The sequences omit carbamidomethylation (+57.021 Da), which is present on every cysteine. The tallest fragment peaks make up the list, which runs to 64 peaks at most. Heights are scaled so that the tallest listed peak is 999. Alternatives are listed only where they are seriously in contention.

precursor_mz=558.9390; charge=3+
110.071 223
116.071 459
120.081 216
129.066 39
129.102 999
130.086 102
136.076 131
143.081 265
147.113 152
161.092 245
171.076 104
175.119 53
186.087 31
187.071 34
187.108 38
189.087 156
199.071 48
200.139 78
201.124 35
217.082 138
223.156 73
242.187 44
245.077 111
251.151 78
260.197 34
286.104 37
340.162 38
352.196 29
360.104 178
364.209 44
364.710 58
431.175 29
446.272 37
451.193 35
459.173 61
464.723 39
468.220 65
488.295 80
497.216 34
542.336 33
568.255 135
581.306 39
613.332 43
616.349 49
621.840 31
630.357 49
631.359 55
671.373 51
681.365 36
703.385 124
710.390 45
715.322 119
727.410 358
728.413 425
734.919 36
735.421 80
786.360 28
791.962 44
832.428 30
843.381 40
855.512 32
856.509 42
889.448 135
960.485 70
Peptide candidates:
  HLMDAFAGESQANRK (secure)
Mods: none
Formula: C70H111N23O23S
Calculated mass: 1673.7944 Da
Error: +0.5 ppm
Intensity explained: 40%
Bonds covered: 10 of 14
Observed mass: 1673.795 Da
Cleavage: one end was not made by the enzyme
Fragment ions:
imm(H)	110.07
imm(F)	120.08
y1-H2O+	129.10
y1-NH3+	130.09
y1+	147.11
a2+	223.16
b2+	251.15
y6++	352.20
y4+	488.30
b4+	497.22
b5+	568.26
y5+	616.35
y6+	703.39
b6+	715.32
b7+	786.36
y7+	832.43
b8+	843.38
y8+	889.45
y9+	960.49

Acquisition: The protease used was trypsin. Spectra were acquired by HCD fragmentation; the instrument was Orbitrap Exploris 480.